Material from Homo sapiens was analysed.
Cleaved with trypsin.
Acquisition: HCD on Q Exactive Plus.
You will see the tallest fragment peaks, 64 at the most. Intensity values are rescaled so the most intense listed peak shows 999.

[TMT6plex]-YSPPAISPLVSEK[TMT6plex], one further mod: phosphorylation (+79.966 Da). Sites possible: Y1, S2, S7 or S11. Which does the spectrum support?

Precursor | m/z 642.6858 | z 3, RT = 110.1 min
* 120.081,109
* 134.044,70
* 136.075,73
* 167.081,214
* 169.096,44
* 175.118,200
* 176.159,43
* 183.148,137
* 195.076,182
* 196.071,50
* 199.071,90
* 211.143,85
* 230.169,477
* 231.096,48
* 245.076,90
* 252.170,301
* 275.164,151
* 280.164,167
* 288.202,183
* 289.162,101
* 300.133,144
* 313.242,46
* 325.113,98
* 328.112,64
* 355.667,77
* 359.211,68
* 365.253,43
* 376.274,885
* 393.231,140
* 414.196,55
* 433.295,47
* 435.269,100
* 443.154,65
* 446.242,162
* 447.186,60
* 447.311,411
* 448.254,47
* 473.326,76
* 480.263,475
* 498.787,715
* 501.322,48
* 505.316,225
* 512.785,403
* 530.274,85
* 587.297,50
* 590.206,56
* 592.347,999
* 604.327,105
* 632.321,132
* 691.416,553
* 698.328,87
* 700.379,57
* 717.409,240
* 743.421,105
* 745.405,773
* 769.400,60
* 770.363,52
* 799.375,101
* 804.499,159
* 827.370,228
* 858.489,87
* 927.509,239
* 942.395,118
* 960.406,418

Localized to S7: [TMT6plex]-YSPPAIS[Phospho]PLVSEK[TMT6plex]. On the basis of y3 at 592.347, y4 at 691.416 and y5 at 804.499, the site that fits is S7, not S11. What is seen for b2 at 480.263, b5 at 745.405 and b6 at 858.489 fits S7 and does not fit S2. For b1 at 393.231, b2 at 480.263 and b5 at 745.405, S7 gives a match and placement on Y1 gives none.

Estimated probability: 99%
Explained peaks: 376.274 y1 +K[TMT6plex] | 505.316 y2 +E | 592.347 y3 +S | 691.416 y4 +V | 804.499 y5 +L | 393.231 b1 +[TMT6plex]-Y | 480.263 b2 +S | 745.405 b5 +PPA | 858.489 b6 +I | 927.509 b7-H3PO4 | 717.409 a5 | 136.075 imm Y | 230.169 cleaved tag